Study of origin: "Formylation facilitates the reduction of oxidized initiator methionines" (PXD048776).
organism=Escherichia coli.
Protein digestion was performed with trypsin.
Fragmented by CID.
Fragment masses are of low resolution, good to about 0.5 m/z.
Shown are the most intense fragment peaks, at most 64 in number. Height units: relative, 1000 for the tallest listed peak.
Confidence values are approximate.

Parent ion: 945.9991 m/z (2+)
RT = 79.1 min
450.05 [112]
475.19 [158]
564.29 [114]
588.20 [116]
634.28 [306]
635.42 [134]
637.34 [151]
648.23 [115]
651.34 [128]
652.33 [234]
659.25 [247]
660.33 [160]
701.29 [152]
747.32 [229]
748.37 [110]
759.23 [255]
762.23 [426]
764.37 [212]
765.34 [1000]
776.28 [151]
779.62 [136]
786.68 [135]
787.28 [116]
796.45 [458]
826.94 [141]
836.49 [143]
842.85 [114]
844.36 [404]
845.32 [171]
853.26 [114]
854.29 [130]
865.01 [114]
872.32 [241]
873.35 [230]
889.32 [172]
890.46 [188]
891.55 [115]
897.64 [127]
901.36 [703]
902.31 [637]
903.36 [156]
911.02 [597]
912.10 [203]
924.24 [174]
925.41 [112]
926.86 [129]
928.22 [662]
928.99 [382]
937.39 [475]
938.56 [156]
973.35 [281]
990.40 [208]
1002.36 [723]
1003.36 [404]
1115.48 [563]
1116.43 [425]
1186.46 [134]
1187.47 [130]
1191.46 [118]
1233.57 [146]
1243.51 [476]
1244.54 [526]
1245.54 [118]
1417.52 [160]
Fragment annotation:
475.19 → y(4)
588.20 → y(5)
648.23 → b(6)
659.25 → y(6)
759.23 → b(8)-NH3
776.28 → b(8)
787.28 → y(7)
844.36 → y(8)
845.32 → y(8) 13C
872.32 → b(9)-NH3
889.32 → b(9)
901.36 → y(9)
973.35 → b(10)-NH3
990.40 → b(10)
1002.36 → y(10)
1003.36 → y(10) 13C
1115.48 → y(11)
1116.43 → y(11) 13C
1186.46 → y(12)
1243.51 → y(13)
Top candidate: GYINSLGALTGGQALQ(+0.98)QAK [50%]; GYINSLGALTGGQALQQ(+0.98)AK [45%]
The site of the modification is ambiguous.
Protein: Isocitrate lyase (aceA, P0A9G6) | Location: 64-82 | Measured neutral mass: 1889.984 Da